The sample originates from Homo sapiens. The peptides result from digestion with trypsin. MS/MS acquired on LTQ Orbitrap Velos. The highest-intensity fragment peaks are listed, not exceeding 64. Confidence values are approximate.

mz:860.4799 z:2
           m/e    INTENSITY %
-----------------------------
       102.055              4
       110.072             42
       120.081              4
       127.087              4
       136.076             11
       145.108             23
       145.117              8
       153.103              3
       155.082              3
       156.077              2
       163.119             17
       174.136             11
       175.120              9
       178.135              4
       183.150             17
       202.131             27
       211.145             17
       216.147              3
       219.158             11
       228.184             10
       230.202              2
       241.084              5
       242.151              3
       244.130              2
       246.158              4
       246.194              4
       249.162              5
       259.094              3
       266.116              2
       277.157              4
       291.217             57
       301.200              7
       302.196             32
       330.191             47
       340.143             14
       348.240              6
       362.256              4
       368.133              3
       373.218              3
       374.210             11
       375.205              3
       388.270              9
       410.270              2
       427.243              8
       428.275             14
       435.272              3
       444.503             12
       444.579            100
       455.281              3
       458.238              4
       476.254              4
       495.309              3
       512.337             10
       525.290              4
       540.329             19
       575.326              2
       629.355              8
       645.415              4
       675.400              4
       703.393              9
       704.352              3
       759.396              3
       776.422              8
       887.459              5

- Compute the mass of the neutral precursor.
  The expression (m/z − 1.00728) × 2 evaluates to 1718.945 Da.

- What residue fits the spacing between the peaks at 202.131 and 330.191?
  gap=128.060; residue=glutamine (Q); residue mass=128.059

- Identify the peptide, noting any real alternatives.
  (itraq4)-GQPIYIQFSNHK(itraq4) (prob. 0.99)

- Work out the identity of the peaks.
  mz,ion
291.217,y1
330.191,b2
110.072,Imm-H
302.196,a2
202.131,b1
145.108,cleaved tag
540.329,b4
211.145,int PI
183.150,int PI-CO
428.275,y2
374.210,int PIY
174.136,a1
136.076,Imm-Y
512.337,a4
703.393,b5
629.355,y4
776.422,y5
427.243,b3
249.162,int IY-CO
887.459,y6-NH3
120.081,Imm-F
476.254,int IQFS
525.290,y3-NH3
675.400,a5
277.157,int IY
242.151,int IQ
759.396,y5-NH3
410.270,y2-H2O

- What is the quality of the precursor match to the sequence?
  The theoretical value, m/z 860.4747, yields a relative error of +6.1 ppm.

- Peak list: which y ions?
  y1, y2, y4 and y5.